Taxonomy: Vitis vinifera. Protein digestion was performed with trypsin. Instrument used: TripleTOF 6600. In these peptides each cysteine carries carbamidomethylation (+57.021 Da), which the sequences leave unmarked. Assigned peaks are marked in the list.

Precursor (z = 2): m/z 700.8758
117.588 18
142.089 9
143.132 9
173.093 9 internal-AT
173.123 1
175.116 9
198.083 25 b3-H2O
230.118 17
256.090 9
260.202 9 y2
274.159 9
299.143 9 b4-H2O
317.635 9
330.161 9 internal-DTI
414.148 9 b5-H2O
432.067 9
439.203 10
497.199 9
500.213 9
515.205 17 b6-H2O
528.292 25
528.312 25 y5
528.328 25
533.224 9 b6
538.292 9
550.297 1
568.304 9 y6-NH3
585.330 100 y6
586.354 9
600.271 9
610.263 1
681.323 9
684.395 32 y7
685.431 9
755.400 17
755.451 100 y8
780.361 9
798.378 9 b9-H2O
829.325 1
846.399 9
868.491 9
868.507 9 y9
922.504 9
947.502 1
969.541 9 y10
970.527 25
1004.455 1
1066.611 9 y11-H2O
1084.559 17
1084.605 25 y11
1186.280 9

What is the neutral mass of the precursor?
That works out to 1399.737 Da: (m/z − 1.00728) × 2.

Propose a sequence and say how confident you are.
GSATDTIAVGPGNLK
Assignment confidence: 99%

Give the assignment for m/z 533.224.
Peak m/z 533.224 -> b6: the first 6 residues (GSATDT), charge 1+.

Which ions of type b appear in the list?
b6.

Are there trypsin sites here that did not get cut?
The peptide contains none.